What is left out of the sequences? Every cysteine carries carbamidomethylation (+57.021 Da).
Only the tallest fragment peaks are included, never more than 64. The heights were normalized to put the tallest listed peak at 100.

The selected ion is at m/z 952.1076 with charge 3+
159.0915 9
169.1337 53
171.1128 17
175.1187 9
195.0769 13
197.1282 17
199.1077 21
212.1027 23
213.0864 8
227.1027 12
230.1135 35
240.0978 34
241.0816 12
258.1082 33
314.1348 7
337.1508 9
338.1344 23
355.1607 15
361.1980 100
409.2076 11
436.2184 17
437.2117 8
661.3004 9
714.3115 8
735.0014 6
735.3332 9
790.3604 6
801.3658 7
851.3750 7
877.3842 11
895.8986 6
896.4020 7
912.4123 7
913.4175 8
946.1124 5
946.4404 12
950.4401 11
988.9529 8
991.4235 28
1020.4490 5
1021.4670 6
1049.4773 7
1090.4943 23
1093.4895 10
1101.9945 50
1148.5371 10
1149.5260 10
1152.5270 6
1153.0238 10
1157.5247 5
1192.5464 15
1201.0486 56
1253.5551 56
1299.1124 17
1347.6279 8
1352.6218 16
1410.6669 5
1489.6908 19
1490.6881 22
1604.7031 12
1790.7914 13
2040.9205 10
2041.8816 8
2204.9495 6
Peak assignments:
175.12,y1 +R
361.20,y2 +W
661.30,y5 +NAD
877.38,y7 +SE
991.42,y8 +N
1090.49,y9 +V
1253.56,y10 +Y
1352.62,y11 +V
1489.69,y12 +H
1604.70,y13 +D
1790.79,y14 +W
895.90,y14^2
988.95,y16^2 +SV
1101.99,y18^2 +PE
1152.53,y19^2 +T
1201.05,y20^2 +P
1299.11,y22^2 +PV
258.11,b2 +QE
355.16,b3 +P
1093.49,y18-17^2
1192.55,y20-17^2
240.10,b2-18
241.08,b2-17
337.15,b3-18
338.13,b3-17
436.22,b4-18
1347.63,b12-18
230.11,a2
946.11,prec-18^3
946.44,prec-17^3
169.13,int PV-28
171.11,int PT-28
197.13,int PV
199.11,int PT
227.10,int EP
314.13,int PES
714.31,int PESVWD
159.09,imm. W
896.40,y14^2 iso1
1153.02,y19^2 iso1
1490.69,y12 iso1
Possible identities: {"QEPVPTPESVWDHVYVNSENADWR": 0.99}
Modified residues: none
Theoretical neutral mass: 2853.2994 Da
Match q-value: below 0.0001
Source protein: 2-oxoisovalerate dehydrogenase subunit alpha (B9G79_13735, A0A1Z3NAT5)
Position in protein: 356-379
Organism: Bdellovibrio bacteriovorus
Measured neutral mass: 2853.301 Da
Order taken from the database: Q1-E2, P7-E8, S9-V10, S18-E19, N20-D22

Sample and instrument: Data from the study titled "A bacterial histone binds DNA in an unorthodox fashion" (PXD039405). Sample conditions: organism: Bdellovibrio bacteriovorus; material: cells; extract: whole cell extract; method: Q Exactive, HCD, 120 min gradient. Proteins were proteolysed with trypsin. Fragmentation technique: HCD.